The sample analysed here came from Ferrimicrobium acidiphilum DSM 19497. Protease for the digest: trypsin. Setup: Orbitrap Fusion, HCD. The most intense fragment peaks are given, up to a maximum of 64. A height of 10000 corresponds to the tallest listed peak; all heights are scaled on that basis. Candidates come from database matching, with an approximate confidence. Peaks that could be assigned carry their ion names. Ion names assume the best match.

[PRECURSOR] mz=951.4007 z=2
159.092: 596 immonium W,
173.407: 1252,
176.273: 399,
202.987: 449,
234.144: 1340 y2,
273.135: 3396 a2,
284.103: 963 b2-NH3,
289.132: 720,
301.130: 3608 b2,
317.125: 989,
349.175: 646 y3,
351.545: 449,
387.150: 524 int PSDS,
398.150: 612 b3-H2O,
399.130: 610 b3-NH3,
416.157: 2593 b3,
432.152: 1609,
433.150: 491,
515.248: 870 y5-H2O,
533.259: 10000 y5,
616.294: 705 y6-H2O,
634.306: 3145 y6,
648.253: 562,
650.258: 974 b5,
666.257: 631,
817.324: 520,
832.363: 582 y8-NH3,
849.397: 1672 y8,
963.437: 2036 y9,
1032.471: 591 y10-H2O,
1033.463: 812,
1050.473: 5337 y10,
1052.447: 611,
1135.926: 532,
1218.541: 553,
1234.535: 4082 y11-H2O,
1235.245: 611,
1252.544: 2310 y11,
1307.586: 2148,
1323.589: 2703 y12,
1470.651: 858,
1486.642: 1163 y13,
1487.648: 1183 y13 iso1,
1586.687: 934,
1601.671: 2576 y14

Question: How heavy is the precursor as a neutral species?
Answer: With 1.00728 as the proton mass, (m/z − 1.00728) × 2 = 1900.787 Da.

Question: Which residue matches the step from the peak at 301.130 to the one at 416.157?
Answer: Spacing 115.027 -> aspartate (D), residue mass 115.027.

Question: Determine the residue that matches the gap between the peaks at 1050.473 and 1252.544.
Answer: The difference is 202.071, which corresponds to tryptophan (W) with oxidation, residue mass 202.074.

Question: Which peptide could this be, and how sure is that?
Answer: NWDYAW[+15.9949]SNSQTPSDSK
Conf.: 90%

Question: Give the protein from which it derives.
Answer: Putative ABC transporter-binding protein (FEAC_27220, A0A0D8FQH5), residues 288 to 303.

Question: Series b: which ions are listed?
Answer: b2, b3 and b5.

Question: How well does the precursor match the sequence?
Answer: The mass error is +0.2 ppm, as the calculated m/z is 951.4005.

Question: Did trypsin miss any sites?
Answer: No missed sites.